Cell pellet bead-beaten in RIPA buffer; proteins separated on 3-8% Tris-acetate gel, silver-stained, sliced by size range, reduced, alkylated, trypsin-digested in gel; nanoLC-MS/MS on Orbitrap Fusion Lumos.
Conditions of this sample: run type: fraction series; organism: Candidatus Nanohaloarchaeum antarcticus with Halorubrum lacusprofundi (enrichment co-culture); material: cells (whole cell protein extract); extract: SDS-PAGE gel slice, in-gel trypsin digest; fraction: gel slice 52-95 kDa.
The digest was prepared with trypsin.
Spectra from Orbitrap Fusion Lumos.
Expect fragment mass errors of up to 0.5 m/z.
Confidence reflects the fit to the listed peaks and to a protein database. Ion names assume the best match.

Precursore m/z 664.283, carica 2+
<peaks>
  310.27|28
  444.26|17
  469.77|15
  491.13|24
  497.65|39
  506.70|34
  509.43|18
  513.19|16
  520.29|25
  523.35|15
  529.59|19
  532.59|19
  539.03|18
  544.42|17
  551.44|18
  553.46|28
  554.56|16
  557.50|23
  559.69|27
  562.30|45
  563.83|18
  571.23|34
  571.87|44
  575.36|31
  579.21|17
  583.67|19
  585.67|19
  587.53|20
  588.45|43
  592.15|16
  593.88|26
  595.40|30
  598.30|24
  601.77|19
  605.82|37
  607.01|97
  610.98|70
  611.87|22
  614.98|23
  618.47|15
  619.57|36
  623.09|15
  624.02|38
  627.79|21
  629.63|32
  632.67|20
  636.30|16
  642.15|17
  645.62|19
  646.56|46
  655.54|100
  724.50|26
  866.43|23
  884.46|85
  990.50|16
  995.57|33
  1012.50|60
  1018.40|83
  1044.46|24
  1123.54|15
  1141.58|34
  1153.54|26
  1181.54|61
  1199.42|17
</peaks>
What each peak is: 310.27 is y2; 595.40 is y4; 724.50 is y5; 884.46 is y6; 1012.50 is y7; 506.70 is y7^2; 1141.58 is y8; 571.23 is y8^2; 607.01 is y9^2; 444.26 is b4; 1018.40 is b8; 1181.54 is b9; 866.43 is y6-18; 1123.54 is y8-18; 990.50 is a8; 1153.54 is a9; 655.54 is parent-18^2
Leading candidate: DAEQC[Carbamidomethyl]EREYK
Assignment confidence: almost certain
Calculated mass: 1326.5510 Da
Explained intensity: 39%
Backbone bonds with an ion: 8 of 9